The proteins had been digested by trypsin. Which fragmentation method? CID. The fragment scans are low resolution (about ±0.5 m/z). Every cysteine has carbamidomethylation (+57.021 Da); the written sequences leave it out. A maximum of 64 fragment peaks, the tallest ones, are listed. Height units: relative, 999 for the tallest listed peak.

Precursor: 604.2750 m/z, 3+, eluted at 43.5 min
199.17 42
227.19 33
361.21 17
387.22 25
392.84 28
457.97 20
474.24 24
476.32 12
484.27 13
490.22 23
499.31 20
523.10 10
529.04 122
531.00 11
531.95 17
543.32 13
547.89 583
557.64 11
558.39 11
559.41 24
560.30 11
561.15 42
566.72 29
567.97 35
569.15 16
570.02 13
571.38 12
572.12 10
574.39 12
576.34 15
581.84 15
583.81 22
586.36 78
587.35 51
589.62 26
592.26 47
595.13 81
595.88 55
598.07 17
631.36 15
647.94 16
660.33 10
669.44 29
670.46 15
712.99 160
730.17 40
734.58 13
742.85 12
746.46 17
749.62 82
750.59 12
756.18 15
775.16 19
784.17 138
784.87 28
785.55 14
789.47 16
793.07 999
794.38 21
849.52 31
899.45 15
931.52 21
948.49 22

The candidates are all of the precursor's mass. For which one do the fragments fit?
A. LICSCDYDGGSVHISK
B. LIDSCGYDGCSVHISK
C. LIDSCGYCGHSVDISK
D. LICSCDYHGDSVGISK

Option A, LICSCDYDGGSVHISK.

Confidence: 99%
Identified fragments:
a2: 199.17
b2: 227.19
b3: 387.22
y8^2: 392.84
b4: 474.24
y14^3: 529.04
y15^3: 566.72
y11^2: 589.62
y12^2: 669.44
y13^2: 712.99
y14-H2O^2 or y8: 784.17
y14^2: 793.07
y15^2: 849.52